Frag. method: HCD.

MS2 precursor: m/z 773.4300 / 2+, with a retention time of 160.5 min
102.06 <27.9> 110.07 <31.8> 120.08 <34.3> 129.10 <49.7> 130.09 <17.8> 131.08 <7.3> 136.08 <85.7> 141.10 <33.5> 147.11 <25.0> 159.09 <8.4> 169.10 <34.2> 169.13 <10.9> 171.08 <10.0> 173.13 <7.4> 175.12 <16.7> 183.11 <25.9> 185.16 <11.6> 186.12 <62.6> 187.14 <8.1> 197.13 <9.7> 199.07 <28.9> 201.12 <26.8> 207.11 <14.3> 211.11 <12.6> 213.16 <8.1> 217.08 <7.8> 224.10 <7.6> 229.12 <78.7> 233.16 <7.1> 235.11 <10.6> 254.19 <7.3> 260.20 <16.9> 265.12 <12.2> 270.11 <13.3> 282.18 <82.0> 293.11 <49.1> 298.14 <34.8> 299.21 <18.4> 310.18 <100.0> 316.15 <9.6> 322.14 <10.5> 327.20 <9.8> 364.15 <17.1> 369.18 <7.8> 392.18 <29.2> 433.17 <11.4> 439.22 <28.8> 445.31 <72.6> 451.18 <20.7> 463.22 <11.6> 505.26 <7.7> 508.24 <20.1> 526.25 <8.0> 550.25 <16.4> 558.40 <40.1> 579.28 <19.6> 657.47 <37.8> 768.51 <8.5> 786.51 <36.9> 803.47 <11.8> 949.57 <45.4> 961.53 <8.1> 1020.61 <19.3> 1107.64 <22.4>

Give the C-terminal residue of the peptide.
Glycine, written G.

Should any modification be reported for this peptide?
Yes. The peptide carries the following: cyclisation to pyroglutamate on the N-terminus.

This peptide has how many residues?
It contains 14 residues.

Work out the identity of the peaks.
445.31  y4
558.40  y5
657.47  y6
786.51  y7
949.57  y8
1020.61  y9
1107.64  y10
211.11  b2
310.18  b3
439.22  b4
526.25  b5
186.12  y2-H2O
299.21  y3-H2O
768.51  y7-H2O
508.24  b5-H2O
579.28  b6-H2O
183.11  a2
282.18  a3
185.16  int. VI-CO
199.07  int. ES-H2O
201.12  int. VE-CO
207.11  int. AY-CO
213.16  int. VI
217.08  int. ES
229.12  int. VE
235.11  int. AY
265.12  int. YE-CO
293.11  int. YE
298.14  int. VES-H2O
316.15  int. VES
322.14  int. SAY
364.15  int. AYE
392.18  int. YEV
451.18  int. ESAY
463.22  int. AYEV
505.26  int. YEVI
102.06  imm(E)
136.08  imm(Y)

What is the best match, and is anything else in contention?
[-17.0265]-QVVESAYEVIKLKG (secure, 99%)

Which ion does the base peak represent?
Ion: b3. m/z: 310.18. Corresponds to the first 3 residues (QVV), charge 1+.